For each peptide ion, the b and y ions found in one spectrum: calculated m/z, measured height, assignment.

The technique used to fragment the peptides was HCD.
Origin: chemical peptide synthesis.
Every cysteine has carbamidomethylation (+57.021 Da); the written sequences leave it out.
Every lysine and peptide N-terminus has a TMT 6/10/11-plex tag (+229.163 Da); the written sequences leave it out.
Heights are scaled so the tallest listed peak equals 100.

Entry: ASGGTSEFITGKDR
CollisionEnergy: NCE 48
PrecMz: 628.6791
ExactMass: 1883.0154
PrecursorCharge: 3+
mzs: [175.119, 290.146, 301.207, 352.716, 388.239, 445.261, 502.282, 533.316, 603.330, 690.362, 704.425, 792.415, 805.473, 819.405, 918.557, 966.473, 1065.625]
intensities: [100, 9, 44, 3, 24, 28, 42, 3, 33, 26, 9, 14, 12, 39, 4, 6, 4]
label: ["y1", "y2", "b1", "y4 2+", "b2", "b3", "b4", "y7 2+", "b5", "b6", "y4", "y13 2+", "y5", "b7", "y6", "b8", "y7"]

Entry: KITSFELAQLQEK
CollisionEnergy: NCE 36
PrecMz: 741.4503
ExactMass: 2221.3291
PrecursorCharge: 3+
mzs: [294.218, 350.760, 376.276, 401.284, 444.800, 505.318, 518.334, 582.855, 587.428, 633.377, 639.397, 674.916, 700.512, 738.945, 746.461, 795.487, 801.560, 874.520, 888.592, 924.038, 945.557, 1035.660, 1058.641, 1164.703, 1187.683, 1277.787, 1348.824, 1476.883]
intensities: [3, 1, 36, 9, 11, 29, 12, 100, 5, 37, 56, 44, 3, 31, 32, 5, 3, 17, 4, 2, 16, 6, 5, 16, 2, 7, 9, 3]
label: ["b1 2+", "b2 2+", "y1", "b3 2+", "b4 2+", "y2", "b5 2+", "b6 2+", "b1", "y3", "b7 2+", "b8 2+", "b2", "b9 2+", "y4", "b10 2+", "b3", "y5", "b4", "b12 2+", "y6", "b5", "y7", "b6", "y8", "b7", "b8", "b9"]

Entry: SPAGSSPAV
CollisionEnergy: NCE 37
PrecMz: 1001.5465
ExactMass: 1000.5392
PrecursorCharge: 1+
mzs: [189.123, 286.176, 317.202, 373.208, 414.255, 485.292, 542.314, 629.346, 685.352, 716.378, 884.468]
intensities: [4, 38, 100, 8, 4, 35, 37, 59, 18, 47, 10]
label: ["y2", "y3", "b1", "y4", "b2", "b3", "b4", "b5", "y8", "b6", "b8"]

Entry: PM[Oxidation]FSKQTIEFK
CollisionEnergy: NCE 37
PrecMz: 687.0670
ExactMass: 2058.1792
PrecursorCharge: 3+
mzs: [376.276, 474.258, 523.344, 533.312, 597.341, 647.865, 652.387, 676.421, 719.937, 765.471, 768.928, 793.471, 842.463, 866.518, 994.577]
intensities: [73, 7, 100, 7, 20, 27, 100, 47, 40, 60, 27, 47, 20, 60, 33]
label: ["y1", "b2", "y2", "b5 2+", "b6 2+", "b7 2+", "y3", "y7 2+", "y8 2+", "y4", "b9 2+", "y9 2+", "b10 2+", "y5", "y6"]

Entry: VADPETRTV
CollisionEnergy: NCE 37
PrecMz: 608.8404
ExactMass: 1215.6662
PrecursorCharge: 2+
mzs: [219.134, 329.239, 375.235, 400.276, 476.283, 499.777, 515.303, 550.301, 612.355, 702.378, 741.398, 842.446, 888.442]
intensities: [4, 11, 1, 7, 27, 6, 100, 2, 2, 83, 12, 2, 4]
label: ["y2", "b1", "y3", "b2", "y4", "b7 2+", "b3", "b8 2+", "b4", "y6", "b5", "b6", "y8"]

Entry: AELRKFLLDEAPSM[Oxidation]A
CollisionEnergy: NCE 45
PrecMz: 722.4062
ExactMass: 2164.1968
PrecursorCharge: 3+
mzs: [237.090, 301.207, 324.122, 350.221, 421.175, 430.250, 528.850, 543.334, 602.384, 658.926, 699.435, 715.468, 772.982, 837.503, 873.022, 1316.845]
intensities: [22, 16, 9, 3, 9, 24, 3, 5, 9, 17, 7, 14, 100, 30, 7, 4]
label: ["y2", "b1", "y3", "b4 2+", "y4", "b2", "b5 2+", "b3", "b6 2+", "b7 2+", "b4", "b8 2+", "b9 2+", "b10 2+", "b11 2+", "b7"]

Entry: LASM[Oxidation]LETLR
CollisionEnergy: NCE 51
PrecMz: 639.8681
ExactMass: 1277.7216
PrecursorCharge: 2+
mzs: [175.119, 288.203, 343.254, 389.251, 414.291, 501.323, 518.293, 631.377, 648.359]
intensities: [100, 24, 44, 17, 33, 47, 6, 4, 4]
label: ["y1", "y2", "b1", "y3", "b2", "b3", "y4", "y5", "b4"]

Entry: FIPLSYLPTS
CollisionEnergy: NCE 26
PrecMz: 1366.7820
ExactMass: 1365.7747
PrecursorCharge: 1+
mzs: [304.150, 377.239, 490.323, 587.375, 700.460, 787.492, 877.467, 950.555, 990.551, 1063.639, 1160.692, 1261.739]
intensities: [2, 6, 34, 1, 12, 14, 14, 36, 3, 100, 1, 10]
label: ["y3", "b1", "b2", "b3", "b4", "b5", "y8", "b6", "y9", "b7", "b8", "b9"]

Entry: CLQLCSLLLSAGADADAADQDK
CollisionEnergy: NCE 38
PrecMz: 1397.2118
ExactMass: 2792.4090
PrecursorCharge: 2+
mzs: [376.276, 390.201, 491.303, 503.285, 619.361, 631.344, 734.388, 744.428, 805.425, 876.462, 904.458, 991.489, 1062.526, 1104.574, 1177.553, 1217.658, 1248.591, 1305.612, 1330.742, 1376.649, 1463.681, 1576.765]
intensities: [100, 51, 11, 33, 63, 74, 22, 35, 13, 51, 29, 42, 27, 37, 8, 34, 3, 11, 10, 7, 10, 4]
label: ["y1", "b1", "y2", "b2", "y3", "b3", "y4", "b4", "y5", "y6", "b5", "y7", "y8", "b7", "y9", "b8", "y10", "y11", "b9", "y12", "y13", "y14"]